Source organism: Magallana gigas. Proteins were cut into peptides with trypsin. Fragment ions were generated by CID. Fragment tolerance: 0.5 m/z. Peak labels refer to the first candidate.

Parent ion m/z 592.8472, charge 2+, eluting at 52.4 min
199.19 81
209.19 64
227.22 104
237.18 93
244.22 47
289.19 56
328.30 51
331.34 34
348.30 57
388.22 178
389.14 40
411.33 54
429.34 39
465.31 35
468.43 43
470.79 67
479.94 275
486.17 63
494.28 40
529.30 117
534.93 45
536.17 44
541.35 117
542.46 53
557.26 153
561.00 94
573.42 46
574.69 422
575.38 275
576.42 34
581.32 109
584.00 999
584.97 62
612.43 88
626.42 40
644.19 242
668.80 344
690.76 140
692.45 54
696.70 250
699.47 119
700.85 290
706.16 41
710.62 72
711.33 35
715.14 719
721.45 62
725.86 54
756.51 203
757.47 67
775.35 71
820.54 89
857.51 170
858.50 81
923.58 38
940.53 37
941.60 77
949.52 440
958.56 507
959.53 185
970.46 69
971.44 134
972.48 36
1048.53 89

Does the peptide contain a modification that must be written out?
None.

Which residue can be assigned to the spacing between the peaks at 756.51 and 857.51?
Delta = 101.00; match: threonine (T) (residue mass 101.05).

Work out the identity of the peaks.
199.19 is a_2 | 209.19 is b_2-H2O | 227.22 is b_2 | 244.22 is y_2 | 328.30 is b_3 | 331.34 is y_3 | 411.33 is b_4-H2O | 429.34 is b_4 | 468.43 is b_5-H2O | 479.94 is y_10^2+ | 541.35 is y_5 | 542.46 is y_5 isotope | 573.42 is b_6 | 584.00 is prec-H2O^2+ | 612.43 is y_6 | 626.42 is b_7-H2O | 699.47 is y_7 | 756.51 is y_8 | 757.47 is y_8 isotope | 857.51 is y_9 | 858.50 is y_9 isotope | 923.58 is b_10-H2O | 940.53 is y_10-H2O | 941.60 is b_10 | 958.56 is y_10 | 959.53 is y_10 isotope

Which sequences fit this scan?
LITTGSAPLSPK
Assignment confidence: 99%